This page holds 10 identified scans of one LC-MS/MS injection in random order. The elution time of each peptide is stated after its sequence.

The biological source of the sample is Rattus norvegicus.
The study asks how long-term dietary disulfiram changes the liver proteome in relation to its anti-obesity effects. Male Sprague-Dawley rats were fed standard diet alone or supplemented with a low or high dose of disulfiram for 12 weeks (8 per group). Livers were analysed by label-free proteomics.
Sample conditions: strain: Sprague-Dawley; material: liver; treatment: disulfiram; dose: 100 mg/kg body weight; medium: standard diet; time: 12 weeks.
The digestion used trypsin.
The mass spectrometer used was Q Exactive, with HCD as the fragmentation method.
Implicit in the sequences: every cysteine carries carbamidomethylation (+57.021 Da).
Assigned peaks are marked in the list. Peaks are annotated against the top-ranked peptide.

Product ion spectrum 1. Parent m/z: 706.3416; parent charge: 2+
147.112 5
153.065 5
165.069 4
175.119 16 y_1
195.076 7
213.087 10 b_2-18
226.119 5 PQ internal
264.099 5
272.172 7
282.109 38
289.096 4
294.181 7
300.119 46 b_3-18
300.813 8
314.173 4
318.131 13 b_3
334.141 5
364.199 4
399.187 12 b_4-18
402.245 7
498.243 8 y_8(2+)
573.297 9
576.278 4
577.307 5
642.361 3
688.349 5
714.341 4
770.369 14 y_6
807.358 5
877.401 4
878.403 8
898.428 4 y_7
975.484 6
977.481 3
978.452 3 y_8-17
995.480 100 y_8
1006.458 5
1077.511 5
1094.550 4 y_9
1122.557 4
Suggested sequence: (ac)-STSVPQGHNWTR
Reliability: 0.99
tR = 57.3 min

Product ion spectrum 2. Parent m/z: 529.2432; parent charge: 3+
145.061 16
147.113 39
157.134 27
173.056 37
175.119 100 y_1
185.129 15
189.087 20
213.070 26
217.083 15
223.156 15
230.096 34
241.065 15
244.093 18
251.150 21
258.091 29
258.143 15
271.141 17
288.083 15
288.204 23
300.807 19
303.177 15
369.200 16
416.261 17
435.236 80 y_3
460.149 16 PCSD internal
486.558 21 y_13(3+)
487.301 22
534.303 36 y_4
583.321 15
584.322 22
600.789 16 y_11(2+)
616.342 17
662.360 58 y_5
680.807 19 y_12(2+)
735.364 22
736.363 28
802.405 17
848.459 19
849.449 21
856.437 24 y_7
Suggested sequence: GAPCSDAAGHQVPYR
Reliability: 0.99
tR = 44.2 min

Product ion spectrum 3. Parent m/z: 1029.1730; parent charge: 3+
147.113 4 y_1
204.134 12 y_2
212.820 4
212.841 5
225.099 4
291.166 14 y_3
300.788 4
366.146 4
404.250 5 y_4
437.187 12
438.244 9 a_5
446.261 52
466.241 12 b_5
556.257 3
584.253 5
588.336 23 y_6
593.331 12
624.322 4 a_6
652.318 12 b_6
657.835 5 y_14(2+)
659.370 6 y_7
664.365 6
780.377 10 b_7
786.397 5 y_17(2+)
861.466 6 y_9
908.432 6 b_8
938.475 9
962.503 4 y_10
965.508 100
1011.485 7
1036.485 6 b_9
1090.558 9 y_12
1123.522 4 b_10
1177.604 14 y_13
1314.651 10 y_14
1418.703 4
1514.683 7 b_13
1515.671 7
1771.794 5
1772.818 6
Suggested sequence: AAVSHWQQQSYLDSGIHSGATTTAPSLSGK
Reliability: 0.99
tR = 85.0 min

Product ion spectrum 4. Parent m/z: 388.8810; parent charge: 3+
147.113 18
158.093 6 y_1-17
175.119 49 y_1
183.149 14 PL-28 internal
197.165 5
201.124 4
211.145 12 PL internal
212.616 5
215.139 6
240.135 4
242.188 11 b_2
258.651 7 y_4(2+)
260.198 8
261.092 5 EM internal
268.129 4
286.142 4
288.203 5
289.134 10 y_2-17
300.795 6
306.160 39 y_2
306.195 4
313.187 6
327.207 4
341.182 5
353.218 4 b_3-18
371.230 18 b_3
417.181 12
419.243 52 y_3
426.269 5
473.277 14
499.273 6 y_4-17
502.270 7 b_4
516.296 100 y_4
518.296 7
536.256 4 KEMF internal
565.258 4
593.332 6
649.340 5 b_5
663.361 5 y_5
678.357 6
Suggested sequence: LKEMFPLMR
Reliability: 0.99
tR = 94.7 min

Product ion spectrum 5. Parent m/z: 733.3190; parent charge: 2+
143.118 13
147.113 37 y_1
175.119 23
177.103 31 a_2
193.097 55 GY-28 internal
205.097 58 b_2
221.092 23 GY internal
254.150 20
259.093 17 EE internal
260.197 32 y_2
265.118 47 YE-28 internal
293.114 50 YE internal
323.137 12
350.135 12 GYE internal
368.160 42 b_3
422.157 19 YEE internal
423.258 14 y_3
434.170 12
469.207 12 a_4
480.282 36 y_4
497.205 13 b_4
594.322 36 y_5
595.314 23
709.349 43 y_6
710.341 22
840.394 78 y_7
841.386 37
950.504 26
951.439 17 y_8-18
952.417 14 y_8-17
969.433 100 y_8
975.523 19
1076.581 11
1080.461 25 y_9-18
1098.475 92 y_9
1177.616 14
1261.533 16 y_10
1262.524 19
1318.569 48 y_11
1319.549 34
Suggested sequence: FGYEEMDNGYLK
Reliability: 0.99
tR = 90.4 min

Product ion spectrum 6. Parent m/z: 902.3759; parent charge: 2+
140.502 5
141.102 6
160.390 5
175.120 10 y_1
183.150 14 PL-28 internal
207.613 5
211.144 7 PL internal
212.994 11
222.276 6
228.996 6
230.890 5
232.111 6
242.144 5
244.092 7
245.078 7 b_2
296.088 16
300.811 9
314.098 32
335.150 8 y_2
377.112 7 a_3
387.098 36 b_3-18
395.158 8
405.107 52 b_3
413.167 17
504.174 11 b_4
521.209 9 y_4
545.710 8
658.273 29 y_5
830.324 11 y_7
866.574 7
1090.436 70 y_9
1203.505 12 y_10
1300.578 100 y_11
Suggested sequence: EDCVPLPYGDHGECR
Reliability: 0.99
tR = 70.0 min

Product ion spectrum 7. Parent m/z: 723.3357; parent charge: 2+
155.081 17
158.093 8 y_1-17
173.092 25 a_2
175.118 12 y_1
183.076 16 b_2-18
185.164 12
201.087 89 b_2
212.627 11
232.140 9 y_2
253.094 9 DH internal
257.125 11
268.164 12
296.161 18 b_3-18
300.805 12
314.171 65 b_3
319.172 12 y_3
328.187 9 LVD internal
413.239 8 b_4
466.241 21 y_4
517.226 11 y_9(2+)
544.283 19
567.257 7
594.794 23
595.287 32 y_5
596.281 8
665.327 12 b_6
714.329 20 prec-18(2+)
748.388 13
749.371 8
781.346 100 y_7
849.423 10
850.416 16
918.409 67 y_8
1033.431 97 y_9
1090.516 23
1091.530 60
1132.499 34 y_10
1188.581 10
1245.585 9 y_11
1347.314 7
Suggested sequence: EALVDHGEEFSGR
Reliability: 0.99
tR = 54.7 min

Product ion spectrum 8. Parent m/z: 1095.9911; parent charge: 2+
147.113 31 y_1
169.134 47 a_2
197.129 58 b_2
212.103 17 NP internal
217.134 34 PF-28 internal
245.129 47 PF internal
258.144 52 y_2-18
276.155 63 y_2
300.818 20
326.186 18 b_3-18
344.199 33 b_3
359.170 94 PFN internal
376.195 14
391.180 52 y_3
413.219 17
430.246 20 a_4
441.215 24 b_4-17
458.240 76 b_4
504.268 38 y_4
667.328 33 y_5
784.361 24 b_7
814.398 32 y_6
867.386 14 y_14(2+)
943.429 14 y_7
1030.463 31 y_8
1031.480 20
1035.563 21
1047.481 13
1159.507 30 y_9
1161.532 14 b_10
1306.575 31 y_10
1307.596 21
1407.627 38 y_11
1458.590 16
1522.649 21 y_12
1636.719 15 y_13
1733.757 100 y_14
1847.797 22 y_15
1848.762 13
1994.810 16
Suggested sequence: VPFNPNDTFESEFYLDEK
Reliability: 0.90
tR = 126.4 min

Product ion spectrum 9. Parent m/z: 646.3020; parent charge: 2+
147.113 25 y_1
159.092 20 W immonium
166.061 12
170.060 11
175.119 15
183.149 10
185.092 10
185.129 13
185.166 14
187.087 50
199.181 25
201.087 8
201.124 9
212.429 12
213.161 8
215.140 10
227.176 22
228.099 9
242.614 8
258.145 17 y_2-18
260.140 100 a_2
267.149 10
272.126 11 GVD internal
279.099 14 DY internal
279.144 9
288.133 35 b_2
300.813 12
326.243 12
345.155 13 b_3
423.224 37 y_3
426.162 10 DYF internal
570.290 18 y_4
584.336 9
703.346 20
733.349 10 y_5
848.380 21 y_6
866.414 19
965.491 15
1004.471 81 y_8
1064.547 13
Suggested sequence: TWGVDYFFEK
Reliability: 0.99
tR = 124.7 min

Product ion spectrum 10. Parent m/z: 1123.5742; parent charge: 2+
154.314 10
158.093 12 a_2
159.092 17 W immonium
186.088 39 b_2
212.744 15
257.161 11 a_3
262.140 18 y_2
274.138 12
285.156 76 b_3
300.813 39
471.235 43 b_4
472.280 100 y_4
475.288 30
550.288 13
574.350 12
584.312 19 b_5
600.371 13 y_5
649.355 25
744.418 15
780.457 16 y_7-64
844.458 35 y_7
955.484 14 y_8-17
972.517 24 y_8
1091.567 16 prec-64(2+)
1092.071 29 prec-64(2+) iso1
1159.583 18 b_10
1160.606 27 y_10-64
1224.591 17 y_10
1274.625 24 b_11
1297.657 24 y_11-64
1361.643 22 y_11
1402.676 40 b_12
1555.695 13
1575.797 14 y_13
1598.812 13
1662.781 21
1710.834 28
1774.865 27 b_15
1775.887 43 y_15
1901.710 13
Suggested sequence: NAVWLSTIHHDQPM(ox)KPLDK
Reliability: 0.99
tR = 71.7 min